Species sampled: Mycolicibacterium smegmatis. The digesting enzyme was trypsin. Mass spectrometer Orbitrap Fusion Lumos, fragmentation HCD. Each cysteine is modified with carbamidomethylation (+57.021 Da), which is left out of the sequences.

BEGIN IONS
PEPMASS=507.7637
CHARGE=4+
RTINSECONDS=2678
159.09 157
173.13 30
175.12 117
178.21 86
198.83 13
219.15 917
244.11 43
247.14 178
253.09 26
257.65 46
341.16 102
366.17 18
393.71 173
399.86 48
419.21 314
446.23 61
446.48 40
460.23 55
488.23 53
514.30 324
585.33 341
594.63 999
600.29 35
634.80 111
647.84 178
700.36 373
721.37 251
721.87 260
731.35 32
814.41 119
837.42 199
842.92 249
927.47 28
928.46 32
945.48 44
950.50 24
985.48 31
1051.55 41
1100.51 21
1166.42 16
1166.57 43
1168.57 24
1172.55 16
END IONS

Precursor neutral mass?
The calculation (m/z − 1.00728) × 4 returns 2027.026 Da.

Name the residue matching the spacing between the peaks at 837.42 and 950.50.
The match is leucine or isoleucine (L/I): gap 113.08, residue mass 113.08.

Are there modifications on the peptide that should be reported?
None.

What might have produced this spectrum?
FVPGWFKDTLHDAPIER, probability 0.99

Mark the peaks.
159.09 immonium W; 175.12 y1; 219.15 a2; 244.11 GW internal; 247.14 b2; 253.09 HD internal; 257.65 y4++; 341.16 PGW internal; 366.17 LHD internal; 419.21 y7++; 446.23 y15++++; 446.48 y15++++ isotope; 488.23 PGWF internal; 514.30 y4; 585.33 y5; 594.63 y15+++; 647.84 y11++; 700.36 y6; 721.37 y12++; 721.87 y12++ isotope; 731.35 PGWFKD internal; 814.41 y13++; 837.42 y7; 842.92 y14++; 927.47 b16++; 950.50 y8; 1051.55 y9; 1166.57 y10